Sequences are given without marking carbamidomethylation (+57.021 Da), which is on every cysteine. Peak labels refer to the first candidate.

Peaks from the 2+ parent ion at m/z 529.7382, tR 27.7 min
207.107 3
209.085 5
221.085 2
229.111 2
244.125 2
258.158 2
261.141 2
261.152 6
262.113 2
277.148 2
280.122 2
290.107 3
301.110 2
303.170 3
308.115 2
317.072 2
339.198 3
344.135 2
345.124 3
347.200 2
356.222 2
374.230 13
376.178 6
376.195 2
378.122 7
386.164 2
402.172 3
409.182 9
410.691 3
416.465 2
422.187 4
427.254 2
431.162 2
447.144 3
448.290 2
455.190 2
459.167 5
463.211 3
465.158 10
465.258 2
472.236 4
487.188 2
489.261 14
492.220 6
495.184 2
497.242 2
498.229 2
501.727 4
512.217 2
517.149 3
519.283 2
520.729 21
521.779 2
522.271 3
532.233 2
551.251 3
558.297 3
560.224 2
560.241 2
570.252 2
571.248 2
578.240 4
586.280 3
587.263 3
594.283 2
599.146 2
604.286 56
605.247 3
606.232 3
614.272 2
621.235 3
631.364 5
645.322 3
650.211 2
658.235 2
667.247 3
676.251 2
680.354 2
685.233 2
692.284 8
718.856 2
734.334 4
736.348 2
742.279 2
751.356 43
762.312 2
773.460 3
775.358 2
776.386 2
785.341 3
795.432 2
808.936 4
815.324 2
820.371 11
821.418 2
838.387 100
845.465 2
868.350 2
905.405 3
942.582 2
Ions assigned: y2+ at 261.15 | y3+ at 374.23 | y4+ at 489.26 | y5+ at 604.29 | y6+ at 751.36 | y6++ at 376.18 | y7+ at 838.39 | b2+ at 221.09 | b3+ at 308.12 | b4+ at 455.19 | b6+ at 685.23 | y2-NH3+ at 244.13 | y3-H2O+ at 356.22 | y4-NH3+ at 472.24 | y5-H2O+ at 586.28 | y5-NH3+ at 587.26 | y6-NH3+ at 734.33 | y7-H2O+ at 820.37 | y7-H2O++ at 410.69 | y8-H2O++ at 492.22 | b3-H2O+ at 290.11 | a3+ at 280.12 | precursor-H2O++ at 520.73 | internal-FDD at 378.12 | internal-SFDD at 465.16
Plausible peptides:
1) GYSFDDLNK (confidence 0.99)
Formula: C47H67N11O17 | Calculated mass: 1057.4716 Da | Mass error: -9.2 ppm | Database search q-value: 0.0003 | Termini: one end was not made by the enzyme | Residues whose order the peaks leave open: G1-Y2, N8-K9

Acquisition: Enzymatic digestion was performed using trypsin.